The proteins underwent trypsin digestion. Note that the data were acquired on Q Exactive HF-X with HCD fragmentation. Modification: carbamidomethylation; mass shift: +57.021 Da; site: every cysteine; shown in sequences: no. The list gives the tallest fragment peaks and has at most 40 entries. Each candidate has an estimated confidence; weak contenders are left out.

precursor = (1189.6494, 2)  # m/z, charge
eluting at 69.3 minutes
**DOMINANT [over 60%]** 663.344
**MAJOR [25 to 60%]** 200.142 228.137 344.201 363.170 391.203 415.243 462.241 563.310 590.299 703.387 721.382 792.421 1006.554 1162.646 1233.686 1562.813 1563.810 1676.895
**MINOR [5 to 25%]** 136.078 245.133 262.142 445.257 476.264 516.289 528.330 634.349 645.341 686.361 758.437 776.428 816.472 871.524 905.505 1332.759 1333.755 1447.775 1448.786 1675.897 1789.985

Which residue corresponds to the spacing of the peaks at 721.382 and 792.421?
A gap of 71.039 fits alanine (A), residue mass 71.037.

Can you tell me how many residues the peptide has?
23 residues in total.

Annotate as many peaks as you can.
| m/z | ion |
|---|---|
| 262.142 | y2 |
| 563.310 | y5 |
| 634.349 | y6 |
| 721.382 | y7 |
| 792.421 | y8 |
| 905.505 | y9 |
| 1006.554 | y10 |
| 1162.646 | y12 |
| 1233.686 | y13 |
| 1332.759 | y14 |
| 1447.775 | y15 |
| 1562.813 | y16 |
| 1675.897 | y17 |
| 228.137 | b2 |
| 391.203 | b3 |
| 462.241 | b4 |
| 590.299 | b5 |
| 703.387 | b6 |
| 816.472 | b7 |
| 686.361 | b6-NH3 |
| 200.142 | a2 |
| 363.170 | YAQ internal |
| 136.078 | Imm-Y |
| 1333.755 | y14 M+1 |
| 1448.786 | y15 M+1 |
| 1563.810 | y16 M+1 |
| 1676.895 | y17 M+1 |

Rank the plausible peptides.
NIYAQLIDDVAGVTLASASTLDK, 0.90

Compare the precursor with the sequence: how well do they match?
Error in ppm: +19.6 (calculated m/z 1189.6261).

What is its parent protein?
Large ribosomal subunit protein uL18 (rplR, A0A2R7ZTX5, Carnobacterium divergens), residues 39 to 61.

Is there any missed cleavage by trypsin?
No.